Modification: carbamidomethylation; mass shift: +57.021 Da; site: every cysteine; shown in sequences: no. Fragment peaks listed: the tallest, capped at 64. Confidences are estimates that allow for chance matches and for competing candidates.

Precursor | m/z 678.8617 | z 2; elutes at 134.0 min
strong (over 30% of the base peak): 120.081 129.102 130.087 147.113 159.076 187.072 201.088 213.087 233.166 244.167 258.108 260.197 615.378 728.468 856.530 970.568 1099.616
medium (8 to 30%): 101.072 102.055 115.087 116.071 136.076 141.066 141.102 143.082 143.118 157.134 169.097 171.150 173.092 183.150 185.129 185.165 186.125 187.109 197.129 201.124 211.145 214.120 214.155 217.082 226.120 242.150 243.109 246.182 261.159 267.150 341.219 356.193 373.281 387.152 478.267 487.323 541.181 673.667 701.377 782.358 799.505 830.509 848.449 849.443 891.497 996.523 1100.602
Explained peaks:
- y1 +K, 147.113
- y2 +I, 260.197
- y3 +L, 373.281
- y4 +N, 487.323
- y5 +Q, 615.378
- y6 +I, 728.468
- y7 +A, 799.505
- y8 +G, 856.530
- y9 +N, 970.568
- y10 +E, 1099.616
- b2 +N(+0.98)A, 187.072
- b3 +A, 258.108
- b4 +E, 387.152
- y1-H2O, 129.102
- y1-NH3, 130.087
- a2, 159.076
- internal AA-CO, 115.087
- internal AA, 143.082
- internal AI-CO, 157.134
- internal AE-CO, 173.092
- internal AI, 185.129
- internal AE, 201.088
- internal IQ-CO, 214.155
- internal IQ, 242.150
- internal QN, 243.109
- internal NLI, 341.219
- internal IQN, 356.193
- imm. Q, 101.072
- imm. E, 102.055
Top candidate: N(+0.98)AAENGAIQNLIK
Confidence in the match: firm, 99%
PTMs: deamidation on N1; Chemical formula: C57H97N17O21; Monoisotopic mass: 1355.7045 Da; Matched intensity: 63%; Neutral mass: 1355.709 Da

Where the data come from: Derived from Homo sapiens. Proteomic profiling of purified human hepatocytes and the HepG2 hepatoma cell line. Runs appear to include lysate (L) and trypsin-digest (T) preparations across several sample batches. Sample details: method: Q Exactive, LC-MS/MS. Digest: trypsin. Fragmentation mode: HCD.